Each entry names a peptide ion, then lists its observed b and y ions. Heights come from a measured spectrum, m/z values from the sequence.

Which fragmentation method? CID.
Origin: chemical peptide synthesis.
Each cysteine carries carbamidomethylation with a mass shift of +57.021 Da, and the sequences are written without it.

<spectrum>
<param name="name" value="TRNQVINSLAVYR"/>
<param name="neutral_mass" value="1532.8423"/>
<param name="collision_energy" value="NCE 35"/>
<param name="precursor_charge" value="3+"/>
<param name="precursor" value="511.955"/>
<mz>175.119 219.129 250.632 254.648 258.156 300.167 311.190 338.182 354.706 356.709 372.199 411.727 413.730 437.251 457.246 468.269 500.258 508.288 517.803 549.307 581.833 599.326 621.372 638.854 680.373 708.404 712.410 716.905 822.447 826.453 913.485 935.531 1026.569</mz>
<i>18 2 2 2 3 26 7 30 7 62 3 16 18 63 52 21 100 73 1 39 4 82 35 6 11 23 25 2 52 7 8 8 1</i>
<ion>"y1" "y3(2+)" "b4(2+)" "y4(2+)" "b2" "b5(2+)" "y5(2+)" "y2" "y6(2+)" "b6(2+)" "b3" "y7(2+)" "b7(2+)" "y3" "b8(2+)" "y8(2+)" "b4" "y4" "y9(2+)" "b10(2+)" "y10(2+)" "b5" "y5" "y11(2+)" "b12(2+)" "y6" "b6" "y12(2+)" "y7" "b7" "b8" "y8" "b9"</ion>
</spectrum>

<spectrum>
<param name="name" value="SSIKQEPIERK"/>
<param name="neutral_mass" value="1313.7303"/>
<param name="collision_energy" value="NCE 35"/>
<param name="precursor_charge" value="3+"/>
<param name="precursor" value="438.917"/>
<mz>147.113 152.111 272.658 288.155 303.214 321.700 337.179 385.706 416.250 432.257 442.248 450.251 506.769 544.309 545.341 570.840 584.820 614.356 642.393 673.352 770.404 771.436 899.495 1012.531</mz>
<i>9 2 6 1 14 100 4 19 3 33 1 9 3 33 20 33 30 6 29 36 2 3 2 1</i>
<ion>"y1" "y2(2+)" "b5(2+)" "b3" "y2" "y5(2+)" "b6(2+)" "b7(2+)" "b4" "y3" "b8(2+)" "y7(2+)" "b9(2+)" "b5" "y4" "y9(2+)" "b10(2+)" "y10(2+)" "y5" "b6" "b7" "y6" "y7" "b9"</ion>
</spectrum>

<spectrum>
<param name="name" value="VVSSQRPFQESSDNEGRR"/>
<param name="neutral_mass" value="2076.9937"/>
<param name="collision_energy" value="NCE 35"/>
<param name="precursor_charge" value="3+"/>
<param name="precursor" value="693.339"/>
<mz>194.624 199.144 259.146 286.176 316.167 331.220 373.208 388.242 417.197 451.248 460.713 501.267 515.277 517.284 525.234 579.799 589.263 623.315 631.327 657.368 662.797 666.831 711.324 724.344 746.354 754.421 781.366 789.374 833.386 845.887 853.404 874.398 896.920 901.489 920.418 940.436 952.448 989.970 1029.548 1049.461 1158.590 1447.681 1690.767 1705.800</mz>
<i>3 1 3 1 100 1 6 6 4 3 61 6 6 4 4 6 7 4 18 44 32 27 48 4 4 1 4 3 4 6 10 3 10 14 4 54 31 7 4 3 28 52 8 4</i>
<ion>"y3(2+)" "b2" "y4(2+)" "b3" "y5(2+)" "y2" "b4" "y3" "y7(2+)" "b8(2+)" "y8(2+)" "b5" "b9(2+)" "y4" "y9(2+)" "b10(2+)" "y10(2+)" "b11(2+)" "y5" "b6" "y11(2+)" "b12(2+)" "y12(2+)" "b13(2+)" "y6" "b7" "b14(2+)" "y13(2+)" "y7" "b15(2+)" "y14(2+)" "b16(2+)" "y15(2+)" "b8" "y8" "y16(2+)" "b17(2+)" "y17(2+)" "b9" "y9" "b10" "b13" "b15" "y14"</ion>
</spectrum>

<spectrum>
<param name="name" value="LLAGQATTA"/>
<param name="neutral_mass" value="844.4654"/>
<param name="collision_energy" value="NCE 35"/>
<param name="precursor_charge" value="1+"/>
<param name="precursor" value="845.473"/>
<mz>298.213 355.234 483.293 491.246 548.267 554.330 619.305 655.377 732.389 756.425</mz>
<i>7 3 29 7 21 63 60 69 3 100</i>
<ion>"b3" "b4" "b5" "y5" "y6" "b6" "y7" "b7" "y8" "b8"</ion>
</spectrum>

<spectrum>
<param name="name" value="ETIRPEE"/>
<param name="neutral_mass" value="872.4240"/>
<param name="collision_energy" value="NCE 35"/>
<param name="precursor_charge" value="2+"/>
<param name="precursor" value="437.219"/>
<mz>148.060 231.098 322.174 372.698 374.156 500.283 530.257 643.341 726.378</mz>
<i>22 2 4 2 100 4 49 6 4</i>
<ion>"y1" "b2" "y5(2+)" "y6(2+)" "y3" "b4" "y4" "y5" "b6"</ion>
</spectrum>

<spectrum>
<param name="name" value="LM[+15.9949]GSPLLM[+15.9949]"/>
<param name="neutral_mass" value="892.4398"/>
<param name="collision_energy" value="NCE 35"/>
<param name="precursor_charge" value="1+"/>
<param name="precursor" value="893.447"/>
<mz>279.137 392.221 405.180 489.274 502.233 576.306 615.317 633.328 728.401 780.363</mz>
<i>6 1 2 100 3 4 36 13 73 3</i>
<ion>"y2" "y3" "b4" "y4" "b5" "y5" "b6" "y6" "b7" "y7"</ion>
</spectrum>

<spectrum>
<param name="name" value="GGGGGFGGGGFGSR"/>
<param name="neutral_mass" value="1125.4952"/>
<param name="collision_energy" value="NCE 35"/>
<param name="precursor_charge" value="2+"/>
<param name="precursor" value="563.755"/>
<mz>175.119 229.093 262.151 286.115 319.172 421.201 433.183 449.712 466.241 478.223 490.204 506.733 523.262 535.244 547.226 580.284 604.247 637.305 661.269 694.327 808.337 841.395 898.417 952.391</mz>
<i>2 2 2 5 11 5 16 3 7 7 4 12 10 6 4 14 2 24 2 100 3 15 7 1</i>
<ion>"y1" "b4" "y2" "b5" "y3" "y9(2+)" "b6" "y10(2+)" "y4" "y11(2+)" "b7" "y12(2+)" "y5" "y13(2+)" "b8" "y6" "b9" "y7" "b10" "y8" "b11" "y9" "y10" "b13"</ion>
</spectrum>

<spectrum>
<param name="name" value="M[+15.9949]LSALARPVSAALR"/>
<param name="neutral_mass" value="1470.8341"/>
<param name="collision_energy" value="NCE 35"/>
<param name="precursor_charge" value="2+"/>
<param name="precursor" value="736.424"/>
<mz>261.127 288.203 357.219 359.240 419.196 430.277 435.269 470.788 478.273 517.309 521.789 527.330 532.280 557.308 562.849 592.826 603.317 606.365 616.378 649.368 662.907 713.430 759.418 856.471 869.532 940.569 955.539 1042.571 1113.609 1184.646 1297.730</mz>
<i>5 3 3 4 3 6 3 5 3 6 13 8 4 6 10 9 3 12 3 8 14 100 17 1 3 9 6 5 5 9 32</i>
<ion>"b2" "y2" "y7(2+)" "y3" "b4" "y4" "y8(2+)" "y9(2+)" "b9(2+)" "y5" "b10(2+)" "y10(2+)" "b5" "b11(2+)" "y11(2+)" "b12(2+)" "b6" "y12(2+)" "y6" "b13(2+)" "y13(2+)" "y7" "b7" "b8" "y8" "y9" "b9" "b10" "b11" "b12" "b13"</ion>
</spectrum>

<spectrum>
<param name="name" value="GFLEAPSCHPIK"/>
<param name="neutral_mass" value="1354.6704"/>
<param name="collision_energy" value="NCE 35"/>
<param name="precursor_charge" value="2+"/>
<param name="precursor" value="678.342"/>
<mz>205.097 318.181 357.250 419.716 447.224 455.234 494.309 500.221 518.261 519.755 576.298 649.832 654.339 741.371 838.424 862.376 909.461 999.435 1038.504 1151.588 1209.572</mz>
<i>2 6 7 7 5 7 2 4 10 5 18 4 2 4 100 2 41 11 15 2 4</i>
<ion>"b2" "b3" "y3" "y7(2+)" "b4" "y8(2+)" "y4" "b9(2+)" "b5" "y9(2+)" "y10(2+)" "y11(2+)" "y5" "y6" "y7" "b8" "y8" "b9" "y9" "y10" "b11"</ion>
</spectrum>

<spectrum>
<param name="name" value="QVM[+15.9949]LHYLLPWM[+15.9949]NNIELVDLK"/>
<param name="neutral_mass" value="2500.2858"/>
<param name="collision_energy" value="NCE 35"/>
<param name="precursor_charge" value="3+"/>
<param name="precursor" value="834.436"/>
<mz>260.197 375.170 474.292 507.776 556.302 587.376 716.419 722.859 744.382 779.881 788.376 800.924 893.444 901.460 943.546 1014.544 1057.589 1064.069 1121.555 1137.587 1178.097 1204.624 1487.756</mz>
<i>1 4 1 2 1 2 5 4 100 1 2 12 2 5 2 38 7 8 2 2 1 2 2</i>
<ion>"y2" "b3" "y4" "b8(2+)" "b9(2+)" "y5" "y6" "b11(2+)" "y12(2+)" "b12(2+)" "b6" "y13(2+)" "b14(2+)" "b7" "y8" "b8" "y9" "y17(2+)" "b18(2+)" "y18(2+)" "b19(2+)" "y10" "y12"</ion>
</spectrum>

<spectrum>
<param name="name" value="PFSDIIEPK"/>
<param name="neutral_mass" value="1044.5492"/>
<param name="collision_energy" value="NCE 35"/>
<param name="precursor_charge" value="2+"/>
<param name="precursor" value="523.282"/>
<mz>244.166 245.128 332.160 373.208 447.187 474.755 486.292 560.271 599.376 673.356 714.403 801.435 802.398 948.504</mz>
<i>25 23 5 6 14 3 13 9 14 9 10 100 53 22</i>
<ion>"y2" "b2" "b3" "y3" "b4" "y8(2+)" "y4" "b5" "y5" "b6" "y6" "y7" "b7" "y8"</ion>
</spectrum>

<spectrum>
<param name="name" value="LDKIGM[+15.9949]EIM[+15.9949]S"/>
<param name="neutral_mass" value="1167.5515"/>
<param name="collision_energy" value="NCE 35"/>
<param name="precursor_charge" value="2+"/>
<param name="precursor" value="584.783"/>
<mz>229.118 253.085 357.213 366.169 402.202 458.744 470.297 495.212 527.319 528.241 532.262 642.247 674.354 699.269 803.397 812.353 916.481 940.448 1055.475 1063.516</mz>
<i>8 35 16 9 1 10 34 6 9 6 100 8 22 26 14 33 73 17 5 1</i>
<ion>"b2" "y2" "b3" "y3" "b7(2+)" "b8(2+)" "b4" "y4" "b5" "y9(2+)" "b9(2+)" "y5" "b6" "y6" "b7" "y7" "b8" "y8" "y9" "b9"</ion>
</spectrum>

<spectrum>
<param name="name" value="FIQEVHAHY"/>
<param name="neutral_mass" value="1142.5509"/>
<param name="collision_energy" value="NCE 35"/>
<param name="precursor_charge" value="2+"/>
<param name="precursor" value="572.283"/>
<mz>182.081 261.160 319.140 389.218 390.177 442.206 481.746 498.749 518.261 527.236 617.329 626.305 754.388 755.347 825.425 883.406 962.484 996.490</mz>
<i>3 27 20 18 24 55 80 28 18 51 14 35 18 69 10 100 7 1</i>
<ion>"y1" "b2" "y2" "b3" "y3" "y7(2+)" "b8(2+)" "y8(2+)" "b4" "y4" "b5" "y5" "b6" "y6" "b7" "y7" "b8" "y8"</ion>
</spectrum>